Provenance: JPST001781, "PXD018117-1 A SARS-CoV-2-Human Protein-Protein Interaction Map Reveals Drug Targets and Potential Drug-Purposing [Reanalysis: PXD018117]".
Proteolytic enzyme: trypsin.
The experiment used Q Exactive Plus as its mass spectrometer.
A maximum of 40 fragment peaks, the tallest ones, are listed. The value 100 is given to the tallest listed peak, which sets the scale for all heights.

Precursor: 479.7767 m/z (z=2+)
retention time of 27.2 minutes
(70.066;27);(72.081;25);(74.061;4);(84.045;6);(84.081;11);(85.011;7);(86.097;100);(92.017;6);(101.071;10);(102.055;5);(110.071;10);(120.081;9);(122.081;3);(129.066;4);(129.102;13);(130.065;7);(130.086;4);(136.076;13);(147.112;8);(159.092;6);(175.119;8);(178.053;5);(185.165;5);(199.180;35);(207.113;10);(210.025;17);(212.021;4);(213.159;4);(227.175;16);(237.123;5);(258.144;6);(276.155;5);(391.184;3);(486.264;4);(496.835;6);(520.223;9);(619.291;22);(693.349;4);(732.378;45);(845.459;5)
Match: LLIVEDEK 75%; else ILIVEDEK 20%
Annotation, assuming the first:
- 86.10: Imm-L/I
- 732.38: y6
- 199.18: a2
- 72.08: Imm-V
- 619.29: y5
- 227.18: b2
- 129.10: y1-H2O
- 84.08: Imm-K-NH3
- 520.22: y4
- 147.11: y1
- 258.14: y2-H2O
- 84.05: Imm-E-H2O
- 845.46: y7
- 276.16: y2
- 185.17: internal IV-CO
- 102.06: Imm-E
- 213.16: internal IV
- 130.09: y1-NH3
- 391.18: y3